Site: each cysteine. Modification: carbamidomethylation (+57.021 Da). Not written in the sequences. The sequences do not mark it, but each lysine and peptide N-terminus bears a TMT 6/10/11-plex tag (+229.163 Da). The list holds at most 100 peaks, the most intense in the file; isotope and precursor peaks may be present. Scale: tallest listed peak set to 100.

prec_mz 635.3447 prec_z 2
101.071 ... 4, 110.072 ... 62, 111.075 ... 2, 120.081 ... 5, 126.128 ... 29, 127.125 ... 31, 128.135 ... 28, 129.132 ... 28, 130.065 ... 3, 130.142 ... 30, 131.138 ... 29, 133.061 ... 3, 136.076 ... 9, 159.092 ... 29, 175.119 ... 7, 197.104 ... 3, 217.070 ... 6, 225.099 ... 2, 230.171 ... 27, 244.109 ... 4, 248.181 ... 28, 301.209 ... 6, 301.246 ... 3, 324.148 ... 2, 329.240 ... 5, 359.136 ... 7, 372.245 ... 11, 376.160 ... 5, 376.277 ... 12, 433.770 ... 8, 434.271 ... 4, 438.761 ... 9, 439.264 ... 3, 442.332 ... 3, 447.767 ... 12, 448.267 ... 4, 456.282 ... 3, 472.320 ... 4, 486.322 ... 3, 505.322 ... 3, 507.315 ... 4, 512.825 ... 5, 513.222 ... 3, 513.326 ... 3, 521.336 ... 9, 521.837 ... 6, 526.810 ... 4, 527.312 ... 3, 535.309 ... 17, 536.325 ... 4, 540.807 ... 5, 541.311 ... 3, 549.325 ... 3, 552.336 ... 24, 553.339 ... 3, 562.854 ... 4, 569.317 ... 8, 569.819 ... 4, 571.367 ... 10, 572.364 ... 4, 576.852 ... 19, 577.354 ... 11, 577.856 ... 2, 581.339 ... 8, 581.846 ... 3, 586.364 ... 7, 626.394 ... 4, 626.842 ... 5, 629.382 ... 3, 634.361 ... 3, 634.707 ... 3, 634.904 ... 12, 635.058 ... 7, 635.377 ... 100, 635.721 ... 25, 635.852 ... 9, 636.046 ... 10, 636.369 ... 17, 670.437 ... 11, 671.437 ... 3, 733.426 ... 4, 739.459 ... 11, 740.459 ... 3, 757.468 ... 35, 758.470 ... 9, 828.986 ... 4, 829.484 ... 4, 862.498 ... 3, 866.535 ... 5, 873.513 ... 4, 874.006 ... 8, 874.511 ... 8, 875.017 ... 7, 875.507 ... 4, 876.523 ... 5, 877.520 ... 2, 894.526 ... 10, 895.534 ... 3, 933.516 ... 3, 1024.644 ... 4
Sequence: VIEVSHWGN
Assignment confidence: firm
PTMs: only the fixed ones | Formula: C55[13C]4H89N14[15N]O16 | Calculated mass: 1268.6716 Da | Error: +2.5 ppm | Matched intensity: 48% | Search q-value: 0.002 | Species: Rattus norvegicus | Observed mass: 1268.675 Da | Specificity: one end was not made by the enzyme
Ion assignments: 133.06 -> y1+ | 376.16 -> y3+ | 513.22 -> y4+ | 329.24 -> b1+ | 571.37 -> b3+ | 670.44 -> b4+ | 757.47 -> b5+ | 894.53 -> b6+ | 447.77 -> b6++ | 540.81 -> b7++ | 569.32 -> b8++ | 359.14 -> y3-NH3+ | 739.46 -> b5-H2O+ | 876.52 -> b6-H2O+ | 438.76 -> b6-H2O++ | 301.25 -> a1+ | 866.54 -> a6+ | 110.07 -> immonium H | 159.09 -> immonium W | 230.17 -> intact tag | 126.13 -> tag reporter | 127.13 -> tag reporter | 128.14 -> tag reporter | 129.13 -> tag reporter | 130.14 -> tag reporter | 131.14 -> tag reporter | 111.08 -> immonium H isotope | 439.26 -> b6-H2O++ isotope | 448.27 -> b6++ isotope | 541.31 -> b7++ isotope | 569.82 -> b8++ isotope | 671.44 -> b4+ isotope | 740.46 -> b5-H2O+ isotope | 758.47 -> b5+ isotope | 877.52 -> b6-H2O+ isotope | 895.53 -> b6+ isotope

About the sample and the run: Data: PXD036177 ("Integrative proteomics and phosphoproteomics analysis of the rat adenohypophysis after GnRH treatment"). Derived from Rattus norvegicus. The sample: material: adenohypophysis; multiplexed conditions: negative control and GnRH (gonadorelin) treated. For digestion, trypsin was used. The instrument was Q Exactive HF, and the fragmentation method was HCD.